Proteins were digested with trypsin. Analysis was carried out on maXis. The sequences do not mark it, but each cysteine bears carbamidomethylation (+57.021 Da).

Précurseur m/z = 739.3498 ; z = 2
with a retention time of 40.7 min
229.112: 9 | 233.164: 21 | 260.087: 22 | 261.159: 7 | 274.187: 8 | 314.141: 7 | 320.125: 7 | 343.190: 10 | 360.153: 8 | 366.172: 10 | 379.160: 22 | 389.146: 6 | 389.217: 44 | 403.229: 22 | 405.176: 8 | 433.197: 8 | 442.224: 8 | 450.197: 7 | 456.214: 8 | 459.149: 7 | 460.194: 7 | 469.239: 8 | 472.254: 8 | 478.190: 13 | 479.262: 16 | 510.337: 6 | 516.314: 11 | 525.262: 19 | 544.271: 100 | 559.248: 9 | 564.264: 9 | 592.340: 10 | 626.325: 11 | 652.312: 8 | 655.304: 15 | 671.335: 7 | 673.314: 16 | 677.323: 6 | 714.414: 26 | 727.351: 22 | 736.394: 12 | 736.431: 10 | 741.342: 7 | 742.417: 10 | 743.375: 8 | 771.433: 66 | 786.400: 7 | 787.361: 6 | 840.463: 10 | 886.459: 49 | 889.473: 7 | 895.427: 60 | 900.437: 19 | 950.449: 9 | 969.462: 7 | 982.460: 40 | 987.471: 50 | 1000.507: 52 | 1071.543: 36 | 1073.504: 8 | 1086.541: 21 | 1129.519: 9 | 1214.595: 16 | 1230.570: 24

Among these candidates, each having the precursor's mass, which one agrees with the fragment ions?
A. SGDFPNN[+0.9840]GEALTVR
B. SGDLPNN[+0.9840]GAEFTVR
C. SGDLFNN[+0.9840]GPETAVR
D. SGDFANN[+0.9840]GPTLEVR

Answer: D
Matched b and y ions: 3 for A, 2 for B, 2 for C and 10 for D.

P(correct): 99%
Matched peaks: 260.087: b(3), 274.187: y(2), 320.125: internal-GDF, 389.146: b(4)-H2O, 403.229: y(3), 450.197: a(5), 478.190: b(5), 516.314: y(4), 714.414: y(6), 771.433: y(7), 886.459: y(8), 1000.507: y(9), 1071.543: y(10)